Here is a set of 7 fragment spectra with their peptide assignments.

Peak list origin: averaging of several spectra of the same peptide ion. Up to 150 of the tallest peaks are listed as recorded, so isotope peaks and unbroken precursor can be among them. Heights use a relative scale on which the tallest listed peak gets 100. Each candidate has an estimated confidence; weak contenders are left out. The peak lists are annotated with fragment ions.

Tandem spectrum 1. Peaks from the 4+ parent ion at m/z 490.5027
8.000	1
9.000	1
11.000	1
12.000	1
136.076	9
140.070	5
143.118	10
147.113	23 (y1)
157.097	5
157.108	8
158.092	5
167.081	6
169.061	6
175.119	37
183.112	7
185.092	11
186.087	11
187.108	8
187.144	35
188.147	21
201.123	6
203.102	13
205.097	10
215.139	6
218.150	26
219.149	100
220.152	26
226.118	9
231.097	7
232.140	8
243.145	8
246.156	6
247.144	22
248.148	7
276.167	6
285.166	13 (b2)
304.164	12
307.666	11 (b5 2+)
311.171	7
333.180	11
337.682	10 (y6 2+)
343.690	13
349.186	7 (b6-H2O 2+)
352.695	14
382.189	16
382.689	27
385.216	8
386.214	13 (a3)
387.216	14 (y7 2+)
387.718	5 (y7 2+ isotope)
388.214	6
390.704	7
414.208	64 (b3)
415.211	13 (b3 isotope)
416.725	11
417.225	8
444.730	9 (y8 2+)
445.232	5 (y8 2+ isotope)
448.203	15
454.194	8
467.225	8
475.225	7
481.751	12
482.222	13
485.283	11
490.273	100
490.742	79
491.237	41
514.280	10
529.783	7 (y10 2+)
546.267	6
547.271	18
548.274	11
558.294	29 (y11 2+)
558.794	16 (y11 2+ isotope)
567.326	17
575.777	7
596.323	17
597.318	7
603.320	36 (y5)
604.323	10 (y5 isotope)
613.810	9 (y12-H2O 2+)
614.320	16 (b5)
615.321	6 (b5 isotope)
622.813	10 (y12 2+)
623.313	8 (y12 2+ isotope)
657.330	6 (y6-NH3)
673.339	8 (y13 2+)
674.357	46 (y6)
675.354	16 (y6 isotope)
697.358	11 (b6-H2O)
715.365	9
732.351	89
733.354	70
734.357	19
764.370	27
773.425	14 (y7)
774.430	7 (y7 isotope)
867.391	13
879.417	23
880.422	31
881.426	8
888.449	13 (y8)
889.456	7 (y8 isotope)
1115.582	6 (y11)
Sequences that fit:
  RQEVTTEGGLDVAGQRDK (secure, 99%)

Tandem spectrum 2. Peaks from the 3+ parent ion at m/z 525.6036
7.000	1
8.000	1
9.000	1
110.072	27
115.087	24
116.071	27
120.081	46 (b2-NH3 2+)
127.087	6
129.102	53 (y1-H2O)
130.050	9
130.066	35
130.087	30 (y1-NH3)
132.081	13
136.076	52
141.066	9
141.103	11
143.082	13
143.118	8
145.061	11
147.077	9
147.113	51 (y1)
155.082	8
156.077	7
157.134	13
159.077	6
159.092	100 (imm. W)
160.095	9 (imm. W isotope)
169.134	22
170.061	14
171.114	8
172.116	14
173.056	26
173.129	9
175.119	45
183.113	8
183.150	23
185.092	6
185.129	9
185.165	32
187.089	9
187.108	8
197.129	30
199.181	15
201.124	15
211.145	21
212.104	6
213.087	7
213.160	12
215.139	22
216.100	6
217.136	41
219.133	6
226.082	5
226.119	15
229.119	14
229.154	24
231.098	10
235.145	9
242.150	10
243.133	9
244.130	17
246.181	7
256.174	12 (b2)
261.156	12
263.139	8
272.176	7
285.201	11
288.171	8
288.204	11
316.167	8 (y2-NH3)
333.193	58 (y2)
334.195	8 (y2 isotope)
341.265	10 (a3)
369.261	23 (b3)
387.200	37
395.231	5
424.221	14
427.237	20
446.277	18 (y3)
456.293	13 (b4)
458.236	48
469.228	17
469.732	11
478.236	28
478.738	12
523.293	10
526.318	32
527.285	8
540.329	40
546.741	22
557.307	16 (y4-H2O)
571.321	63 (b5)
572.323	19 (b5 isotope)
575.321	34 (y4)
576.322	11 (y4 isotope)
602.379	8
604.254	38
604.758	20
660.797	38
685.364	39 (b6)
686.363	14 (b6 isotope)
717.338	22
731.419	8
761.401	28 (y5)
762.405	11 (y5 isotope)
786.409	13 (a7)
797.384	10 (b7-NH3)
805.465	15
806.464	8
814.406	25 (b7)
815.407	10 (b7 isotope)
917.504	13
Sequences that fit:
  RVLSDNEWEIWK (secure, 99%)

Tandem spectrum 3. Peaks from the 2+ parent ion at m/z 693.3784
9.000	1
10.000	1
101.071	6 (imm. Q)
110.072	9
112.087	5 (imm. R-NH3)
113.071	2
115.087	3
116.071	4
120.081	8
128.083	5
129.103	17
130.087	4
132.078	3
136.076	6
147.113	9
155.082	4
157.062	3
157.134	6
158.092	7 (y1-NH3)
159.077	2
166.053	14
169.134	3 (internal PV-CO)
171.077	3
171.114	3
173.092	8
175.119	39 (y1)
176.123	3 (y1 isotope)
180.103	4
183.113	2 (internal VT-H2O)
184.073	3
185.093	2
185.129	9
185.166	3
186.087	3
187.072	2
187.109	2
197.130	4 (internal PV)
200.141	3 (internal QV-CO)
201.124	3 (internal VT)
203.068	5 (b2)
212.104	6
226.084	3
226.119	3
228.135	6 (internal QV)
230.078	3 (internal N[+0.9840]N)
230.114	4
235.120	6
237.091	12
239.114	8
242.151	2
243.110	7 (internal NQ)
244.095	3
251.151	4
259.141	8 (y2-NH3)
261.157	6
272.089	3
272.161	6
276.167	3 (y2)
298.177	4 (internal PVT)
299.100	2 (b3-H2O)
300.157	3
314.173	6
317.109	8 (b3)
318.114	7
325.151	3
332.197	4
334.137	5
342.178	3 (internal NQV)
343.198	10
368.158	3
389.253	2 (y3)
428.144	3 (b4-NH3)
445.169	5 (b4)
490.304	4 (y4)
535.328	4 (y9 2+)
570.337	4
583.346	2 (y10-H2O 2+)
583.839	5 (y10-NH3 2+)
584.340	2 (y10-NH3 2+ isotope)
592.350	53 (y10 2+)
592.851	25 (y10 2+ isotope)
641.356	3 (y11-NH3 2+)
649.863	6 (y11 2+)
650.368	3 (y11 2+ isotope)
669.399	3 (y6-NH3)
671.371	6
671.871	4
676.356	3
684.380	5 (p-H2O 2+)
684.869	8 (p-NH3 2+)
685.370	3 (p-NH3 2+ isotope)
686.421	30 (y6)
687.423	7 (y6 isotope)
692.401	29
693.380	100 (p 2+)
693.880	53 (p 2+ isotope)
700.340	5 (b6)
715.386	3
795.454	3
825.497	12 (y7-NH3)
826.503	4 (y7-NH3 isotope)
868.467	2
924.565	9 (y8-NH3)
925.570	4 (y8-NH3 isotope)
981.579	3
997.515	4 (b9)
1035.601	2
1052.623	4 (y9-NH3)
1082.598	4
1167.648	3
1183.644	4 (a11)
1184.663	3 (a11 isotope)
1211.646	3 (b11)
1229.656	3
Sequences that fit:
  SN[+0.9840]NQVRPVTLTR (probable, 90%)
  SNN[+0.9840]QVRPVTLTR (outside chance, 10%)
The peaks do not settle the modification site.

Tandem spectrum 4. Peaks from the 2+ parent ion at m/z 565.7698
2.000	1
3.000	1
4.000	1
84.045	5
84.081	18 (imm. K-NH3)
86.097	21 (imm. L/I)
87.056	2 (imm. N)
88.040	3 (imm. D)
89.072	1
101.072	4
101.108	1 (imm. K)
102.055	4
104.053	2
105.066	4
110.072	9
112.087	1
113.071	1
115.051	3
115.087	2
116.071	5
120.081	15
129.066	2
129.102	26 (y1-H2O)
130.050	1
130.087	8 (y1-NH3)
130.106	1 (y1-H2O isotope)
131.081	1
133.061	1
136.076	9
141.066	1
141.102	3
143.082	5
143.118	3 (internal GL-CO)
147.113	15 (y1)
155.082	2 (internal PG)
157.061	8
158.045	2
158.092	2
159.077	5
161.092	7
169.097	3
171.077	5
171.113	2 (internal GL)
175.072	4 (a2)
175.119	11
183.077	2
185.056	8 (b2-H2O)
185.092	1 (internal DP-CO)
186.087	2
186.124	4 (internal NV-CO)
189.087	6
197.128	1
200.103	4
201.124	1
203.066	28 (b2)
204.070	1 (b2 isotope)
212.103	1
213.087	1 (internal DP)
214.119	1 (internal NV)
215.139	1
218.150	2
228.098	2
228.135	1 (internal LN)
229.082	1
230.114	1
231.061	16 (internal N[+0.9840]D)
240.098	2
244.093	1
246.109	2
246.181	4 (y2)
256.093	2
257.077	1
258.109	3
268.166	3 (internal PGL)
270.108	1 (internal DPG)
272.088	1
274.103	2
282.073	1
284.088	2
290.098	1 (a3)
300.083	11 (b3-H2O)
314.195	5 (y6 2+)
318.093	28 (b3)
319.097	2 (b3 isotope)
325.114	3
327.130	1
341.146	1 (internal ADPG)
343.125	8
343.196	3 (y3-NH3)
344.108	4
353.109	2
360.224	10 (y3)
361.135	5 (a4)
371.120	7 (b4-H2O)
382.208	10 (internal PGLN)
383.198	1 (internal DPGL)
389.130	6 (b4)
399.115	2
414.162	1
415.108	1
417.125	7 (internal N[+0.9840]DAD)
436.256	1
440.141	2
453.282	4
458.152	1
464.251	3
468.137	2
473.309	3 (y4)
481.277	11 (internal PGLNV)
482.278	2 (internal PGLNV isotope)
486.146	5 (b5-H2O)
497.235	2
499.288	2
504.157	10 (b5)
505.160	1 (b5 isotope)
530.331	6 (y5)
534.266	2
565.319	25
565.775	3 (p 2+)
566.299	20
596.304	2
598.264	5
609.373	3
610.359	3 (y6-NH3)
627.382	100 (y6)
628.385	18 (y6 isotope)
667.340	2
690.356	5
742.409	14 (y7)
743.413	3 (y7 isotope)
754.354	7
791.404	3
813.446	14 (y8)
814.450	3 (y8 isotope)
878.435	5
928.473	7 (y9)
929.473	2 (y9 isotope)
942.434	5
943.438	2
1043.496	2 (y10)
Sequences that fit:
  SN[+0.9840]DADPGLNVK (secure, 99%)

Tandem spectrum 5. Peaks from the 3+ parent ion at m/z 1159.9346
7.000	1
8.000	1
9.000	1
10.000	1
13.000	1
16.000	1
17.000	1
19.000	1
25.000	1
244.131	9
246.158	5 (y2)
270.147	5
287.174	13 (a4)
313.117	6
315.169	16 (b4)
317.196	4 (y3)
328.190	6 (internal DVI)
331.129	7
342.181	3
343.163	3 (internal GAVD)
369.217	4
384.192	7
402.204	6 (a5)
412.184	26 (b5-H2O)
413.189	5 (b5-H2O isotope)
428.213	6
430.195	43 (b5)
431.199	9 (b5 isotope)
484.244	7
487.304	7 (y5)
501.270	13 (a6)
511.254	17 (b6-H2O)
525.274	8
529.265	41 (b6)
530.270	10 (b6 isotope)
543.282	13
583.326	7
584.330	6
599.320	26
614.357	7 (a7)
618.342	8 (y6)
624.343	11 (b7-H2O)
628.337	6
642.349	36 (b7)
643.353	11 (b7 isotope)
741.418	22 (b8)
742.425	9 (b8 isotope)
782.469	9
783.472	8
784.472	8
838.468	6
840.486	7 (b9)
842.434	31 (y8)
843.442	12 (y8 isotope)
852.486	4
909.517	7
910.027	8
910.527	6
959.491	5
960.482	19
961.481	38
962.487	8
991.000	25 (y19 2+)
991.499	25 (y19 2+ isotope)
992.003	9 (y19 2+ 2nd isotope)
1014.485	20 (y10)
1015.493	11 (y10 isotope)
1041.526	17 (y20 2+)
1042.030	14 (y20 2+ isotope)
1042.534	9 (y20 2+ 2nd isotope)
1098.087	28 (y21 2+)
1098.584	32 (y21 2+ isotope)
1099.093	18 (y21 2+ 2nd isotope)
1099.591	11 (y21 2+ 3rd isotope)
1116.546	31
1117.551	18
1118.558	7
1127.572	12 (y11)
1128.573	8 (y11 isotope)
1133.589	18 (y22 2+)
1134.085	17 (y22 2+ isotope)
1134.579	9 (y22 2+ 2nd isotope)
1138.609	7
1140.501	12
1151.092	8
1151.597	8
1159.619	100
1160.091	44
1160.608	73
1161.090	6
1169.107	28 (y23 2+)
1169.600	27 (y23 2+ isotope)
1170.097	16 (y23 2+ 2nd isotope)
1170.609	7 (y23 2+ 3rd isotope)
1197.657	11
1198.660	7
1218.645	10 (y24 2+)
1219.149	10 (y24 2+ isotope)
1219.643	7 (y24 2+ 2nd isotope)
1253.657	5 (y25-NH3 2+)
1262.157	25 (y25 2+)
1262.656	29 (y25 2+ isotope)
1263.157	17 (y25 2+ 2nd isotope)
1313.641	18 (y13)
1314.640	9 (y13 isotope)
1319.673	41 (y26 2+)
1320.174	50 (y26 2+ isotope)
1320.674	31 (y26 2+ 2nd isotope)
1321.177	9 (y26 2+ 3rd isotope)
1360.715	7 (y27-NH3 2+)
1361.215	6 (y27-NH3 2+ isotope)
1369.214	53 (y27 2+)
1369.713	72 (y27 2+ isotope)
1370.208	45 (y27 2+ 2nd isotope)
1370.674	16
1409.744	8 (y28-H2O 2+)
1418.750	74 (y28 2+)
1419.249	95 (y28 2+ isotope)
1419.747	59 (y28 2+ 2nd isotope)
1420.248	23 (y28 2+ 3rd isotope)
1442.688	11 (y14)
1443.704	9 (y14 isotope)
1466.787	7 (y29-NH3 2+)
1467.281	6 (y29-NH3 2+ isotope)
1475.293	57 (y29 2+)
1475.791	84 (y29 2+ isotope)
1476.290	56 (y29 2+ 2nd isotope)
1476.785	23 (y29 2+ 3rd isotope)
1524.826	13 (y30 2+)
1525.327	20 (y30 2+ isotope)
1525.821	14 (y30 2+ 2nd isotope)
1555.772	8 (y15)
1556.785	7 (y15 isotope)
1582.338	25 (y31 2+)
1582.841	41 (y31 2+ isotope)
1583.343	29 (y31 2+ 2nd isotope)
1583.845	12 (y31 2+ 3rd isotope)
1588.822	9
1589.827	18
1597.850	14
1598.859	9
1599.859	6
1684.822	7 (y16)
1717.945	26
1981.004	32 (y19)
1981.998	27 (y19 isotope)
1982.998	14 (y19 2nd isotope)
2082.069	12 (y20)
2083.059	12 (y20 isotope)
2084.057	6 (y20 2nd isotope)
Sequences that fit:
  SGAVDVIVVDSVAALTPKAEIEGEIGDSHMGLAAR (secure, 99%)

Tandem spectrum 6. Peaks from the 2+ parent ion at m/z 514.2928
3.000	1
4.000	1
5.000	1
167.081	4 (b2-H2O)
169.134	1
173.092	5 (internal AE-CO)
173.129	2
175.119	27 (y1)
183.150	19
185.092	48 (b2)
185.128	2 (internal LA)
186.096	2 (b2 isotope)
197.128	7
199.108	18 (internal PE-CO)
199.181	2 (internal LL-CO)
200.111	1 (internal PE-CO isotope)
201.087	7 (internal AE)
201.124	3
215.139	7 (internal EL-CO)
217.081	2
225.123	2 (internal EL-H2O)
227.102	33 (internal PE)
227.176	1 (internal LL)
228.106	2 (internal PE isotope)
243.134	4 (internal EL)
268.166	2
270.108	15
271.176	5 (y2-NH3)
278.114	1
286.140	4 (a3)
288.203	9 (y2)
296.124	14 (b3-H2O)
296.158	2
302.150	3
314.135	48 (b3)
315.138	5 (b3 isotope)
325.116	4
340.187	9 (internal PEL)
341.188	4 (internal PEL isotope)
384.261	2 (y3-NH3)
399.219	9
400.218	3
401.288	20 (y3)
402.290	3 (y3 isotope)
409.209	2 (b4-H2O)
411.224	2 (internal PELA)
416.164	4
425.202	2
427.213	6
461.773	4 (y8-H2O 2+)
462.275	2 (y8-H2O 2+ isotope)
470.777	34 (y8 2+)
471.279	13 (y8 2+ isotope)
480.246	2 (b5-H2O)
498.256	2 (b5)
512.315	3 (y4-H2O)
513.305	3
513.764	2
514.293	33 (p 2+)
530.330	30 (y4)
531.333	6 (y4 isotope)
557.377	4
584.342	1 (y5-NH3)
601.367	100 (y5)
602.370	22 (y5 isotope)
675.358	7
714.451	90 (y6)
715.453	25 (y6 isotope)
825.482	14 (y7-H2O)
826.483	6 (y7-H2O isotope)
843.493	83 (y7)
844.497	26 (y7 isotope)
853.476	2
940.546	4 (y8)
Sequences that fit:
  SPELAELLR (secure, 99%)

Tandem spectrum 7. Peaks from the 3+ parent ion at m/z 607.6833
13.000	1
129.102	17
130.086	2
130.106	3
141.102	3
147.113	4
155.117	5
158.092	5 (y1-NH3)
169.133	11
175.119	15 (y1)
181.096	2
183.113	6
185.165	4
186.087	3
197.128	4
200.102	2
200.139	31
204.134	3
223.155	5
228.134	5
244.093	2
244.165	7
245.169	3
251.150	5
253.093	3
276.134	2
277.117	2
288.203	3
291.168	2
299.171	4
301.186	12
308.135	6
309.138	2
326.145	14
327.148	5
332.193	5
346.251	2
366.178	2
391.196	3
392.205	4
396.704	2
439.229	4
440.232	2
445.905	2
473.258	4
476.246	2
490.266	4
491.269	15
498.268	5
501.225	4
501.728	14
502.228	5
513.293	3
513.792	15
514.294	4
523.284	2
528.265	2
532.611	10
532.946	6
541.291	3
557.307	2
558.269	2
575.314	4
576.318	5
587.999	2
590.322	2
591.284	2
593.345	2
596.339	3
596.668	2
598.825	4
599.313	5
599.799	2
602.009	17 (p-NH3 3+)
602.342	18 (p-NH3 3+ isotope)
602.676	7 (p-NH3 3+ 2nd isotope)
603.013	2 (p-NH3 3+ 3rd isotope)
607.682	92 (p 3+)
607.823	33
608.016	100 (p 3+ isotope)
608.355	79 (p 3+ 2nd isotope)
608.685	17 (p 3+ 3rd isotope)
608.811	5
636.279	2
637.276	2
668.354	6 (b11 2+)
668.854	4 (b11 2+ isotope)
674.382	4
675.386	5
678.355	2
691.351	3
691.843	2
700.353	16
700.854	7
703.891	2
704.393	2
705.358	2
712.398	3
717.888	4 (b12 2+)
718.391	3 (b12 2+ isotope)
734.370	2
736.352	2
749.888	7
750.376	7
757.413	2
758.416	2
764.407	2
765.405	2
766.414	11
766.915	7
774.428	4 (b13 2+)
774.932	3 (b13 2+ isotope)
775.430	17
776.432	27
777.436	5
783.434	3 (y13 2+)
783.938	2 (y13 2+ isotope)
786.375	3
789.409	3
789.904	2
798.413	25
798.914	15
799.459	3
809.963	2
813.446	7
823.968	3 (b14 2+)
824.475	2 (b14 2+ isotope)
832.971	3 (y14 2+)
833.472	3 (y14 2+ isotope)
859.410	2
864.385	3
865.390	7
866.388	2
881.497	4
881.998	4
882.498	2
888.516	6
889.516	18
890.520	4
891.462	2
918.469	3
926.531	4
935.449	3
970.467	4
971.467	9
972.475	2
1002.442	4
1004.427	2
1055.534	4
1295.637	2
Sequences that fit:
  RVTFRPQHGQQVLVR (probable, 90%)

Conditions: Origin (species): Escherichia coli. Fragmentation | HCD.